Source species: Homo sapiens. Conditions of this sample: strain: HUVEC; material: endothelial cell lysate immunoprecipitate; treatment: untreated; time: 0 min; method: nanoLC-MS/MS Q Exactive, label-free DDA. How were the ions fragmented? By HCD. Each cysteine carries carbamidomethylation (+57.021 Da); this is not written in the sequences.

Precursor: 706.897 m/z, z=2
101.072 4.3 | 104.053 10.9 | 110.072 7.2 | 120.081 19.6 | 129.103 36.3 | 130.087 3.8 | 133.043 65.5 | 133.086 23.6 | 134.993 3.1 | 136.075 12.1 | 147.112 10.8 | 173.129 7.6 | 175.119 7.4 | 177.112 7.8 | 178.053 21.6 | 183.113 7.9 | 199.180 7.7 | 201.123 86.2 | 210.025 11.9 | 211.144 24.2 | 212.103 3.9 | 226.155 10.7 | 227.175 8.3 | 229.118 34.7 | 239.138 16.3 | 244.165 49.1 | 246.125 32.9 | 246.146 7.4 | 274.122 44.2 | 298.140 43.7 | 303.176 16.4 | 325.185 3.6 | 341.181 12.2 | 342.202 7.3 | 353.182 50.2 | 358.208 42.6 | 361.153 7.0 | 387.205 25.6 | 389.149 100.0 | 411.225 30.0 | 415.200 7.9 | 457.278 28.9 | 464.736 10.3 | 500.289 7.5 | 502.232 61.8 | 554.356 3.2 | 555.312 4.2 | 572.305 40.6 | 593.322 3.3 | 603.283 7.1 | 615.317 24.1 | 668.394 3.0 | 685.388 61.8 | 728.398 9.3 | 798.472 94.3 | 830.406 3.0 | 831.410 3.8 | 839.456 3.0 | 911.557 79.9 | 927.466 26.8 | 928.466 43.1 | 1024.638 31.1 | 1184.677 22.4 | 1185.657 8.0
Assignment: DICLILLDVNPK 0.99
Mods: only the fixed ones; Chemical formula: C63H109N15O19S; Calculated monoisotopic mass: 1411.7745 Da; Share of listed intensity explained: 69%; Bond coverage: 10 of 11; From protein: Protein-glutamine gamma-glutamyltransferase 2 (TGM2, P21980); Position in protein: 191-202; Measured neutral mass: 1411.779 Da; Residues the ladder does not order: D1-I2
Marked peaks: 129.10 -> y1-H2O | 130.09 -> y1-NH3 | 133.04 -> imm. C(cam) | 147.11 -> y1 | 199.18 -> LI-CO internal | 201.12 -> a2 | 212.10 -> NP internal | 226.16 -> y2-H2O | 227.18 -> LI internal | 229.12 -> b2 | 244.17 -> y2 | 246.13 -> IC-CO internal | 274.12 -> IC internal | 341.18 -> y3-NH3 | 342.20 -> LLD internal | 358.21 -> y3 | 361.15 -> a3 | 387.21 -> ICL internal | 389.15 -> b3 | 457.28 -> y4 | 500.29 -> ICLI internal | 502.23 -> b4 | 572.31 -> y5 | 615.32 -> b5 | 685.39 -> y6 | 728.40 -> b6 | 798.47 -> y7 | 911.56 -> y8 | 1024.64 -> y9 | 1184.68 -> y10